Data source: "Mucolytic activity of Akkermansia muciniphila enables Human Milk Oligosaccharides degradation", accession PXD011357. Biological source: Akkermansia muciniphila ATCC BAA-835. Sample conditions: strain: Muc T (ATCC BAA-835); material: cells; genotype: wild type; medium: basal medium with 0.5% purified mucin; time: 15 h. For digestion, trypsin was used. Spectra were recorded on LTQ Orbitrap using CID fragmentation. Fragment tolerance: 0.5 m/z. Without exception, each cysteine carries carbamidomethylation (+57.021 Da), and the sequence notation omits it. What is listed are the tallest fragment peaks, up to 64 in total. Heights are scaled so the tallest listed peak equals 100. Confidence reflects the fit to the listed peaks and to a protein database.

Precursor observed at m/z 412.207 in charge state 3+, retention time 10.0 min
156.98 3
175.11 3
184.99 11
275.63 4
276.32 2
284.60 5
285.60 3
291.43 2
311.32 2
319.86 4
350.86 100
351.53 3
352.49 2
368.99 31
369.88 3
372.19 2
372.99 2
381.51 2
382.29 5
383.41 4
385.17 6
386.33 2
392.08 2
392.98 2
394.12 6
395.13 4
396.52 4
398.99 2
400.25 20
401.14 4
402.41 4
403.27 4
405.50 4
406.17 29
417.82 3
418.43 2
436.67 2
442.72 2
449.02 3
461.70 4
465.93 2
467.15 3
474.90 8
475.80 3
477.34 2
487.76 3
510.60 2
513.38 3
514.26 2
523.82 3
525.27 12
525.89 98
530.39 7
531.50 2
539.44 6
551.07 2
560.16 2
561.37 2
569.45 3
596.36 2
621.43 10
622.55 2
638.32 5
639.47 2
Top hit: LAPAQANPCHR
Confidence: more likely than not, 75%
Precursor neutral mass: 1233.599 Da
Marked peaks: 175.11 -> y(1)+, 525.89 -> y(9)++, 350.86 -> y(9)+++, 184.99 -> b(2)+, 406.17 -> prec-H2O+++